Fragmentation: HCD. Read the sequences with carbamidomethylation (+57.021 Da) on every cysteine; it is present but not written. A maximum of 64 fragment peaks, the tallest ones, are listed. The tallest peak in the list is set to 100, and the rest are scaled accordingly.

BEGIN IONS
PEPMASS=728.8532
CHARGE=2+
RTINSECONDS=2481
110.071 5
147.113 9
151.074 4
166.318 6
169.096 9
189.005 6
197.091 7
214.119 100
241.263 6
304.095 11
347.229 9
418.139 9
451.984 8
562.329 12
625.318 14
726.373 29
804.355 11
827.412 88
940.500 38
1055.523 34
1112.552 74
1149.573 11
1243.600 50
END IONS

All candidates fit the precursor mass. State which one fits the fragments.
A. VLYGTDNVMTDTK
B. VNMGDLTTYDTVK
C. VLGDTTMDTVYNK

Candidate B, VNMGDLTTYDTVK. Series b and y, matched ions: 1 for A, 10 for B and 1 for C.

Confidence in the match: 99%
Marked peaks: 147.11 y1; 197.09 b2-NH3; 214.12 b2; 304.10 int. MGD; 347.23 y3; 418.14 int. NMGD; 625.32 y5; 726.37 y6; 827.41 y7; 940.50 y8; 1055.52 y9; 1112.55 y10; 1243.60 y11